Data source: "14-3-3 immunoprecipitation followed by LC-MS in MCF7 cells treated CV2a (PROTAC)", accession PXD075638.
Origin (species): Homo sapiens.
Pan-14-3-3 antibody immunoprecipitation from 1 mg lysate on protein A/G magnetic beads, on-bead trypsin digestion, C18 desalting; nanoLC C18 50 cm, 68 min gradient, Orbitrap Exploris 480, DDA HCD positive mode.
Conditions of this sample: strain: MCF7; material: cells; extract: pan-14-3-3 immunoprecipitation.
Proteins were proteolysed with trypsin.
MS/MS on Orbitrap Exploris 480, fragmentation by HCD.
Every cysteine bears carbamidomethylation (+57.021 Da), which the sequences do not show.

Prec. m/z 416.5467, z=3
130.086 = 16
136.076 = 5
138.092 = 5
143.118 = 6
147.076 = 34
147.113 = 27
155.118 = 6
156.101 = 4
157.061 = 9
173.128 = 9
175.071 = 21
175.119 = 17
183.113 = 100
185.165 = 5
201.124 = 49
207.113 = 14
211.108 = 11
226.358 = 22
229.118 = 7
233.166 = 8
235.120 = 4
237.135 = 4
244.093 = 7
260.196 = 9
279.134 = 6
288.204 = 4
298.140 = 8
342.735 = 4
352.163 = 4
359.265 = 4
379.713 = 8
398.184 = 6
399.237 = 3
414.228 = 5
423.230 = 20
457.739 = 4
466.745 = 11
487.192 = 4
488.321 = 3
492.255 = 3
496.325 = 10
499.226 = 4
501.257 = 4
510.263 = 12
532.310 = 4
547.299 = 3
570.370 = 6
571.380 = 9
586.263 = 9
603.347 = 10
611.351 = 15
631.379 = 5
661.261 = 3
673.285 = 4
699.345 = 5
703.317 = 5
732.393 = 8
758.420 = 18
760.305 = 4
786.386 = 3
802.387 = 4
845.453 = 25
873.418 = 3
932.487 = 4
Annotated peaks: 147.113: y1 +K; 260.196: y2 +I; 359.265: y3 +V; 496.325: y4 +H; 611.351: y5 +D; 758.420: y6 +F; 379.713: y6²⁺; 845.453: y7 +S; 423.230: y7²⁺; 932.487: y8 +S; 466.745: y8²⁺; 510.263: y9²⁺ +S; 229.118: b2 +EV; 130.086: y1-NH3; 414.228: y7-H2O²⁺; 457.739: y8-H2O²⁺; 501.257: y9-H2O²⁺; 211.108: b2-H2O; 298.140: b3-H2O; 201.124: a2; 352.163: internal DHV; 487.192: internal SFDH
Proposed peptides:
  EVSSSFDHVIK [99%]
Error: -0.9 ppm
Share of listed intensity explained: 41%
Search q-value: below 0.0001
Protein match: Mitochondrial carrier homolog 2 (MTCH2, Q9Y6C9)
Protein positions: 112-122
Taxon: Homo sapiens